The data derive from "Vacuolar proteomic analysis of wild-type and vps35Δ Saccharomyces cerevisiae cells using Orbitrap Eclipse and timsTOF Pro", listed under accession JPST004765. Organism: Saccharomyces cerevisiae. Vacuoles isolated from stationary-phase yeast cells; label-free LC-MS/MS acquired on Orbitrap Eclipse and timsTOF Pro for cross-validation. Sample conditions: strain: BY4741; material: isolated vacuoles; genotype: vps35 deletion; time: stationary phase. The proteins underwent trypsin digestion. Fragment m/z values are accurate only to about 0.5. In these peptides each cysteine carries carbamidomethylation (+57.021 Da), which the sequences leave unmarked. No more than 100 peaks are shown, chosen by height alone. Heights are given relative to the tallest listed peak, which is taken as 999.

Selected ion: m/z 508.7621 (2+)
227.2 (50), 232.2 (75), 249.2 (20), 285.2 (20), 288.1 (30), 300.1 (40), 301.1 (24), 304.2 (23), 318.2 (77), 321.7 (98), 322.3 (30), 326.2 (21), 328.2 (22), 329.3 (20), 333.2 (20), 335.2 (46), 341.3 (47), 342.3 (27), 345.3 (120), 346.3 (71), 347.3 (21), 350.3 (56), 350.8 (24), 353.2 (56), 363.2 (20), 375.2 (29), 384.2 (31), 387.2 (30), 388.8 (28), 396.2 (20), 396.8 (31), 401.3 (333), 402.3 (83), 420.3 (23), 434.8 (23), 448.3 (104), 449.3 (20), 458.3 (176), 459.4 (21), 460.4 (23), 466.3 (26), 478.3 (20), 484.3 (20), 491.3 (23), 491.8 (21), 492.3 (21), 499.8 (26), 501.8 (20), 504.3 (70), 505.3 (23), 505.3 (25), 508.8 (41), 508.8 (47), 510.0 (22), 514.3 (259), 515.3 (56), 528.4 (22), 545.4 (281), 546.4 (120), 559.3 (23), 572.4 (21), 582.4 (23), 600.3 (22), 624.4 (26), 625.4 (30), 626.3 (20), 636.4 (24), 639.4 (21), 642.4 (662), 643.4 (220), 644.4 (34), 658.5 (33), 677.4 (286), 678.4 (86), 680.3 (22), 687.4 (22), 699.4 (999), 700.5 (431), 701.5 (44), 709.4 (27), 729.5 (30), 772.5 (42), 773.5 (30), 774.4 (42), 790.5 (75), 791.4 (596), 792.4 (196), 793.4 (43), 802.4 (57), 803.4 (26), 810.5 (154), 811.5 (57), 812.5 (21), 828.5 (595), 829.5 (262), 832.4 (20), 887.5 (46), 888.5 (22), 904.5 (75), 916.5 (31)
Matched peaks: 232.2 y2 +GR; 345.3 y3 +L; 458.3 y4 +L; 545.4 y5 +S; 642.4 y6 +P; 321.7 y6++; 699.4 y7 +G; 828.5 y8 +E; 318.2 b3 +GME; 375.2 b4 +G; 559.3 b6 +PS; 328.2 y3-NH3; 528.4 y5-NH3; 624.4 y6-H2O; 625.4 y6-NH3; 810.5 y8-H2O; 300.1 b3-H2O; 459.4 y4 M+1; 546.4 y5 M+1; 643.4 y6 M+1; 700.5 y7 M+1; 829.5 y8 M+1
Proposed peptide: GMEGPSLLGR (prob. 99%)
Elemental formula: C42H73N13O14S
Theoretical neutral mass: 1015.5121 Da
Bond coverage: 7 of 9
Organism: Saccharomyces cerevisiae
Order not fixed by the main ion series: G1-M2, G9-R10